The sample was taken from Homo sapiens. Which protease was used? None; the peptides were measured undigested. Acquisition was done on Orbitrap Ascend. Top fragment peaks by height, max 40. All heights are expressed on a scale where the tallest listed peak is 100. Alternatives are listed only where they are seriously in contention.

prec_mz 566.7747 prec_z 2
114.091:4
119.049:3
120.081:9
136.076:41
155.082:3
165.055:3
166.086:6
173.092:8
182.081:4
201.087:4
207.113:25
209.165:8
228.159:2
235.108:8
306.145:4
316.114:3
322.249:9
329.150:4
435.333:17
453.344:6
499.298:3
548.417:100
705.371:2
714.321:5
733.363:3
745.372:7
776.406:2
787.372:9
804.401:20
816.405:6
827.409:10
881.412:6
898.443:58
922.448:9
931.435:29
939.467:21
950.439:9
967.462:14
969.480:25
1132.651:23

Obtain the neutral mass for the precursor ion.
1131.535 Da, obtained as 2 × (m/z − 1.00728).

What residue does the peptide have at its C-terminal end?
Phenylalanine, written F.

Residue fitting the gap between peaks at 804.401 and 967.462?
Delta = 163.061; match: tyrosine (Y) (residue mass 163.063).

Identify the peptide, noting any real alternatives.
YAAIRDNYF
Estimated probability: 0.99

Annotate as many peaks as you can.
y1	166.086
y2	329.150
y5	714.321
y6	827.409
y7	898.443
y8	969.480
b2	235.108
b3	306.145
b7	804.401
b8	967.462
y7-NH3	881.412
b7-NH3	787.372
b8-NH3	950.439
a2	207.113
a7	776.406
a8	939.467
imm. F	120.081
imm. Y	136.076
Likely also present: AEDAMRLYY [z=2] - y1 182.081, b2 201.087, b3 316.114, y5 745.372, y6 816.405, y7 931.435